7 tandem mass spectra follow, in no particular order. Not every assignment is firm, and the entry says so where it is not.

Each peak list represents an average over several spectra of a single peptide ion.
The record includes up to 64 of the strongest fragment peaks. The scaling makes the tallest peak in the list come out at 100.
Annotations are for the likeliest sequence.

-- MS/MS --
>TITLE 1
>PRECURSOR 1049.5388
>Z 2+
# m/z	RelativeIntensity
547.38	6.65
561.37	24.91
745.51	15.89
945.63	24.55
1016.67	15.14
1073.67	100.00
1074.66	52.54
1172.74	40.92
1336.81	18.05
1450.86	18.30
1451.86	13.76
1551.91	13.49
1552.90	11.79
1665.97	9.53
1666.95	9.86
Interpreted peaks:
y11 1073.67
y11 M+1 1074.66
y12 1172.74
y5 561.37
y9 945.63
y14 1450.86
b13-NH3 1336.81
y7 745.51
y10 1016.67
y14 M+1 1451.86
y15 1551.91
y15 M+1 1552.90
b16 1666.95
y16 1665.97
b5 547.38
Rank 1: LVGYNTDYVGAISAIEDGIK
Confidence: 0.99
Mods: none; Theoretical neutral mass: 2097.0630 Da; Order not fixed by the main ion series: L1-Y4, D7-Y8, I12-S13, A14-I15, D17-K20

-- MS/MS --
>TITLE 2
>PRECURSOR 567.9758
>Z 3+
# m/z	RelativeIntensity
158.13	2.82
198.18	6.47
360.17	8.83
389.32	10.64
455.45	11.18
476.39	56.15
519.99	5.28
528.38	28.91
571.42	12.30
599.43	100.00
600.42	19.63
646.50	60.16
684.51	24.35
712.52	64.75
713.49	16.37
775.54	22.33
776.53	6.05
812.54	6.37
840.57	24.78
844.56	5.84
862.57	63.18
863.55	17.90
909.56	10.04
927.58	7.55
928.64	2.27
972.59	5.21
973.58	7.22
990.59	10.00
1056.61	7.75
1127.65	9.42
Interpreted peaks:
b5 599.43
b6 712.52
y8 862.57
y6 646.50
y4 476.39
b4 528.38
b7 840.57
a6 684.51
y7 775.54
b5 M+1 600.42
y8 M+1 863.55
b6 M+1 713.49
a5 571.42
b8-H2O++ 455.45
y3 389.32
b8-H2O 909.56
y9 990.59
b10 1127.65
b9 1056.61
b8 927.58
y9-NH3 973.58
a7 812.54
y7 M+1 776.53
y8-H2O 844.56
b9-H2O++ 519.99
y9-H2O 972.59
y1-NH3 158.13
b8 M+1 928.64
Rank 1: RELEALQSEAVSLTR
Confidence: 0.99
Mods: none; Theoretical neutral mass: 1700.9057 Da; Order not fixed by the main ion series: R1-E4, L13-R15

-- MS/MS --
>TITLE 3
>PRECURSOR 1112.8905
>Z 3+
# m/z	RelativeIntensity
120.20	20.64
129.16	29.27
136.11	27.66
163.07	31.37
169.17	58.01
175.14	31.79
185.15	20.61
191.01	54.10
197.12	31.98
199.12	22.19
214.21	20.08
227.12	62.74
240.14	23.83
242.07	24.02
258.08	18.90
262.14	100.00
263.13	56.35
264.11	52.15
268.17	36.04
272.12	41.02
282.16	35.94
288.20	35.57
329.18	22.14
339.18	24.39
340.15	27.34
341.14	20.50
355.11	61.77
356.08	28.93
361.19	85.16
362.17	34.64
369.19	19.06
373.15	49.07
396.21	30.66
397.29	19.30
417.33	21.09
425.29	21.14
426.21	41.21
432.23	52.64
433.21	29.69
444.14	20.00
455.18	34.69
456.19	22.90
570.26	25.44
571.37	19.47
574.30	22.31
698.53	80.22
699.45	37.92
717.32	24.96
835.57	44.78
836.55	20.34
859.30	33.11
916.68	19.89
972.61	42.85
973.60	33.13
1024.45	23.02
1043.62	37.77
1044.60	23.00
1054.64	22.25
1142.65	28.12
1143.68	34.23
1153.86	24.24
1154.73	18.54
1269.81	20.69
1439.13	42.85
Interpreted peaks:
y6 698.53
b3-NH3 373.15
y7 835.57
y8 972.61
y25++ 1439.13
b2-NH3 272.12
y6 M+1 699.45
y9 1043.62
y2 288.20
y15++ 859.30
y1 175.14
y10 1142.65
Imm-Y 136.11
y18++ 1024.45
y9 M+1 1044.60
y3 417.33
Imm-F 120.20
y7 M+1 836.55
b4-NH3 444.14
Rank 1: QC(+57.02)TAPELDDFLTLDAYN(+0.98)LIVAHHPAIEIR
Confidence: 0.98
Mods: carbamidomethylation on C2 and deamidation on N17; Theoretical neutral mass: 3335.6496 Da; Order not fixed by the main ion series: Q1-A4, P5-L11, T12-D14, A15-I19, P24-I26

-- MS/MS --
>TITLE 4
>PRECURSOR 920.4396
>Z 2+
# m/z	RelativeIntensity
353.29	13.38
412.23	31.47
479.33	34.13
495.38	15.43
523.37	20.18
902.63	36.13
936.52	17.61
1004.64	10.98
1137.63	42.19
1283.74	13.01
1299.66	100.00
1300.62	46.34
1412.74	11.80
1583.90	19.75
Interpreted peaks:
y12 1299.66
y12 M+1 1300.62
b5-H2O 523.37
y15 1583.90
b3-H2O 353.29
y13 1412.74
y10-H2O 1004.64
Rank 1: QQNGLYNSSESSLDGLK
Confidence: 0.60

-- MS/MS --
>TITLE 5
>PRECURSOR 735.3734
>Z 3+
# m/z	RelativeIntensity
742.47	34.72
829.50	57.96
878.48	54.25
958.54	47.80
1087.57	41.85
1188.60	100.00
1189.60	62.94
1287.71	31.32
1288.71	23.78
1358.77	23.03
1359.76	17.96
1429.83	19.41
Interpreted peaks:
y11 1188.60
y11 M+1 1189.60
y8 829.50
y9 958.54
y10 1087.57
y7 742.47
y12 1287.71
y12 M+1 1288.71
y13 1358.77
y14 1429.83
y13 M+1 1359.76
Rank 1: M(+15.99)GFYPYAAVTEESAIAALKR
Confidence: 0.90
Mods: oxidation on M1; Theoretical neutral mass: 2203.0983 Da; Order not fixed by the main ion series: M1-Y6, A14-R20

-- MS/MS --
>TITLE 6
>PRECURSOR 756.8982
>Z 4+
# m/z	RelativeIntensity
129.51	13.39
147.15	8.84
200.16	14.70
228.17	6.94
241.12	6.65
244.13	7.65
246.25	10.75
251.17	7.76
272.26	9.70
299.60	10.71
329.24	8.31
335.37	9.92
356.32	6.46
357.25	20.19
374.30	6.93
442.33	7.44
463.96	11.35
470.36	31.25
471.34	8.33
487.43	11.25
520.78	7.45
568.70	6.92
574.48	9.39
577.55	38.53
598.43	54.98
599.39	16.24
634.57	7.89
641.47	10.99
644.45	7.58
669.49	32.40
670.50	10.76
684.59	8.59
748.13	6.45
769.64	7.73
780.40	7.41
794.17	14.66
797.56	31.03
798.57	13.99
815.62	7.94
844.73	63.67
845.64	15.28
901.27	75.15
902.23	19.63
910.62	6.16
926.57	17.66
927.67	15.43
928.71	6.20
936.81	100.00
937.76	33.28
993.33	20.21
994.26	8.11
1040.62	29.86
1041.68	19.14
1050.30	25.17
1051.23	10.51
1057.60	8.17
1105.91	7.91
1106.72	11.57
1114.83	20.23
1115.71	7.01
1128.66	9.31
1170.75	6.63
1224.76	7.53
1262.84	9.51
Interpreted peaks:
y16++ 936.81
y15++ 901.27
y14++ 844.73
b5 598.43
b10++ 577.55
b6 669.49
b4 470.36
b7 797.56
b9 1040.62
y18++ 1050.30
y19++ 1114.83
y17++ 993.33
b3 357.25
b8 926.57
b5 M+1 599.39
y13++ 794.17
b8++ 463.96
y4 487.43
a6 641.47
b6 M+1 670.50
y2 246.25
b6++ 335.37
y5 574.48
y1 147.15
y6-H2O 684.59
b4 M+1 471.34
a3 329.24
y7 815.62
b11 1224.76
b9++ 520.78
a4 442.33
y2-H2O 228.17
y3 374.30
y3-H2O 356.32
Rank 1: REAIQAQENLAITQNEREDLQSLQVK
Confidence: 0.99
Mods: none; Theoretical neutral mass: 3023.5636 Da; Order not fixed by the main ion series: R1-A3, Q14-D19, L20-Q21

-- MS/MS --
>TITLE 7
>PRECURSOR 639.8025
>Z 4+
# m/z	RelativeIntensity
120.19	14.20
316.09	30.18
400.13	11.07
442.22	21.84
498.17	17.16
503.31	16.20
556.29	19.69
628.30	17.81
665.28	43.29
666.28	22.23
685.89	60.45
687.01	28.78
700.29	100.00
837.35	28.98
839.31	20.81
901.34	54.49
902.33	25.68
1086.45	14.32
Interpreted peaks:
y12++ 685.89
y7 901.34
y7 M+1 902.33
b5 556.29
b12-H2O++ 628.30
Rank 1: LVVDEATNDDNSVVALHPDTM(+15.99)ER
Confidence: 0.60

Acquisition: Organism(s): Zea mays. MS/MS fragmentation: HCD. Fragment m/z values are accurate only to about 0.5.